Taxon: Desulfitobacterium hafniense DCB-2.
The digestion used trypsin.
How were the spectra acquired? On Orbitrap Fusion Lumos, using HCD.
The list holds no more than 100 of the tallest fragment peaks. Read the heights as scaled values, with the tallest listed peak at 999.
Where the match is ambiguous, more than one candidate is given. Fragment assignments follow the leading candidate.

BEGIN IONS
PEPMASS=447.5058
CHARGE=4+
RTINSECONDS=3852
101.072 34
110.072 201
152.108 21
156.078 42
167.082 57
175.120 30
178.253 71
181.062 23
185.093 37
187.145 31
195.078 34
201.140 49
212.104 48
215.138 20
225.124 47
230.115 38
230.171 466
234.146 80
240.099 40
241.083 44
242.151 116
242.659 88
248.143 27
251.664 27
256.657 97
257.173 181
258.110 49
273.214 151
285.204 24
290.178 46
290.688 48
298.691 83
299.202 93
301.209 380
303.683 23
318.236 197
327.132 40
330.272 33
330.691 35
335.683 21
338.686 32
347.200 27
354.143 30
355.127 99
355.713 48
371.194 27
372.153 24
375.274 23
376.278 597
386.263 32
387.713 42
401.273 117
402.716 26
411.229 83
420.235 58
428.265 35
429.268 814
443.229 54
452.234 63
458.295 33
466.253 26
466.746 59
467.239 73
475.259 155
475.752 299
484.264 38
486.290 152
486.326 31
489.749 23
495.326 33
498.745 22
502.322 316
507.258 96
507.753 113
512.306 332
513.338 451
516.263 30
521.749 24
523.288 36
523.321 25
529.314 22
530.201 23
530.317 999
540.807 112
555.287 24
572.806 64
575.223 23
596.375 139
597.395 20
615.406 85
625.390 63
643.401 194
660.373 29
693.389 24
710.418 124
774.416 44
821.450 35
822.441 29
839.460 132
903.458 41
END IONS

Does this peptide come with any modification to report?
Yes. Mods: a TMT 6/10/11-plex tag on the N-terminus, oxidation on M9 and a TMT 6/10/11-plex tag on K11.

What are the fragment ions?
immonium Q at 101.07, immonium H at 110.07, internal TI-CO at 187.15, internal QT-H2O at 212.10, internal TI at 215.14, internal QT at 230.12, cleaved tag at 230.17, internal QE-H2O at 240.10, internal IQ at 242.15, y2++ at 257.17, internal QE at 258.11, a1+ at 273.21, y3-CH4SO++ at 298.69, b1+ at 301.21, y3++ at 330.69, internal QEN-H2O at 354.14, y4-CH4SO++ at 355.71, internal IQE at 371.19, internal QEN at 372.15, y1+ at 376.28, y4++ at 387.71, a2+ at 401.27, y5-CH4SO++ at 420.24, b2+ at 429.27, y5-H2O++ at 443.23, y5++ at 452.23, y6-CH4SO++ at 484.26, y2-H2O+ at 495.33, a3+ at 502.32, y6-H2O++ at 507.26, y6-NH3++ at 507.75, b3-H2O+ at 512.31, y2+ at 513.34, y6++ at 516.26, b3+ at 530.32, y7-CH4SO++ at 540.81, y7++ at 572.81, y3-CH4SO+ at 596.38, a4+ at 615.41, b4-H2O+ at 625.39, b4+ at 643.40, y3+ at 660.37, y4-CH4SO+ at 710.42, y4+ at 774.42, y5-CH4SO+ at 839.46, y5+ at 903.46

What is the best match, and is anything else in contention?
(tmt)-AQTIIQENM(ox)HK(tmt)
P(correct): 99%
Not ruled out: -

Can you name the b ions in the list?
b1, b2, b3 and b4.

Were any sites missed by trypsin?
Missed sites: 0.